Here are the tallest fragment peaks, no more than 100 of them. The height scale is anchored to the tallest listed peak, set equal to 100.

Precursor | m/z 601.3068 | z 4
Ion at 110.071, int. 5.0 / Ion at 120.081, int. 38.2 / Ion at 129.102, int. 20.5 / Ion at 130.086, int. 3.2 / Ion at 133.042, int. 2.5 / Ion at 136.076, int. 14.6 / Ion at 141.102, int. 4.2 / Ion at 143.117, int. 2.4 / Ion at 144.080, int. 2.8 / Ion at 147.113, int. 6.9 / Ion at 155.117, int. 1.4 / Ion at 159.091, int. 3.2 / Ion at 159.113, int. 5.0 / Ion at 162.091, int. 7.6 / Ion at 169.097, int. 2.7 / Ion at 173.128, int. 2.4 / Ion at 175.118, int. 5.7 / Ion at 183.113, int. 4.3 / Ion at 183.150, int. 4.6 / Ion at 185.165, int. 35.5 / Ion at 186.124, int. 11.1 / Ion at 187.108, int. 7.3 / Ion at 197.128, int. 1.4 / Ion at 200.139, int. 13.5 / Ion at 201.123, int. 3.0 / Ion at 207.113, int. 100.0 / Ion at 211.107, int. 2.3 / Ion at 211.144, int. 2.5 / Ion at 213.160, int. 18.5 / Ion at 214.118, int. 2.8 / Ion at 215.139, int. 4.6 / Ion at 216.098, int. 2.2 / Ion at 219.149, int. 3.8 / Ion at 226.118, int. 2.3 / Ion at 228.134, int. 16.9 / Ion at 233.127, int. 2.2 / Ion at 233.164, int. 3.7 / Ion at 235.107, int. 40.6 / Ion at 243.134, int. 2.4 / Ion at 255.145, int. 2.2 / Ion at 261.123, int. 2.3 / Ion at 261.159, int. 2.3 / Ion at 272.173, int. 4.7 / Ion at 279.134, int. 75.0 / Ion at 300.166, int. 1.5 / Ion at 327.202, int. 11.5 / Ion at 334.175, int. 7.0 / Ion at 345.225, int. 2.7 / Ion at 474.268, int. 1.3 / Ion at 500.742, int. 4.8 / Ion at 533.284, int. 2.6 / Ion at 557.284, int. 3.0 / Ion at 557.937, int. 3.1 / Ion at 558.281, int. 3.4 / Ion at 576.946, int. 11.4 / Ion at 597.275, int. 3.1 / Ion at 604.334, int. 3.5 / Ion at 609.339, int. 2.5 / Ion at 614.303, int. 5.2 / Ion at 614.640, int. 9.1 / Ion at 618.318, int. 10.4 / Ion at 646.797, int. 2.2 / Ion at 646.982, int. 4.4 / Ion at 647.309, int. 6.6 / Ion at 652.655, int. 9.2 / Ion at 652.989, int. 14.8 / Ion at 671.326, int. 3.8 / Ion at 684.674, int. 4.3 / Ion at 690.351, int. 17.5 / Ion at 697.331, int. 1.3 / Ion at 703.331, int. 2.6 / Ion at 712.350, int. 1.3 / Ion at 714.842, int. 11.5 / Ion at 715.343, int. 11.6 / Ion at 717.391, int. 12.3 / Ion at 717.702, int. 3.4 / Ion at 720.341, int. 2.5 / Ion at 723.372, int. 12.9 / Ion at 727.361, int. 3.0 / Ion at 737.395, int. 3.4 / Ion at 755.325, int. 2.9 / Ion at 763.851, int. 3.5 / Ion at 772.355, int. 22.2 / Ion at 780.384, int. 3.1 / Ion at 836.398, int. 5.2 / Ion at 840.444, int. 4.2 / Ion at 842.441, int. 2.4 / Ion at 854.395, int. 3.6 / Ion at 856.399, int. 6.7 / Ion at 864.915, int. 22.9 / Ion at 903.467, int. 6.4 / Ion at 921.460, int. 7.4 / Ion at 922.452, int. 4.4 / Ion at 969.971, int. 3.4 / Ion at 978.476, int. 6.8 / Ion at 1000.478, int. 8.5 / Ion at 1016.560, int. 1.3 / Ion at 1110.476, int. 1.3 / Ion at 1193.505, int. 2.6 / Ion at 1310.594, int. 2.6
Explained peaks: y1 (175.118), y2 (272.173), y4 (533.284), y5 (727.361), y6 (840.444), y7 (1000.478), y7++ (500.742), y8++ (557.284), y9++ (614.303), y10++ (671.326), y11++ (714.842), y12++ (772.355), y13++ (836.398), y13+++ (557.937), y14++ (864.915), y14+++ (576.946), y15++ (921.460), y15+++ (614.640), y16++ (978.476), y16+++ (652.655), y17+++ (690.351), y18+++ (723.372), b2 (235.107), b3 (334.175), y2-NH3 (255.145), y12-NH3++ (763.851), y14-NH3++ (856.399), y16-NH3++ (969.971), a2 (207.113), internal VL-CO (185.165), internal GK (186.124), internal LN-CO (200.139), internal VL (213.160), internal LN (228.134), internal VLN (327.202), internal FVLN (474.268), Imm-H (110.071), Imm-F (120.081), Imm-C(cam) (133.042), y16+++ iso1 (652.989), y11++ iso1 (715.343)
Best match: SFVLNLGKDSNNLC(+57.02)LH(+57.02)FNPR, probability 0.90
Modified residues: carbamidomethylation on C14 and carbamidomethylation on H16; Elemental formula: C105H164N32O31S; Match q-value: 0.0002; Taxon: Homo sapiens; Residues the ladder does not order: S1-F2, F17-N18

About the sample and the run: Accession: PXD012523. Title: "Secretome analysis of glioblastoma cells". The sample derives from Homo sapiens. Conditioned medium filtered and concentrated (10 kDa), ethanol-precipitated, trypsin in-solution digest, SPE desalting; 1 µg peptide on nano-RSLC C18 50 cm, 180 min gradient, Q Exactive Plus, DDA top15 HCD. Proteolysis: trypsin. Ions fragmented via HCD.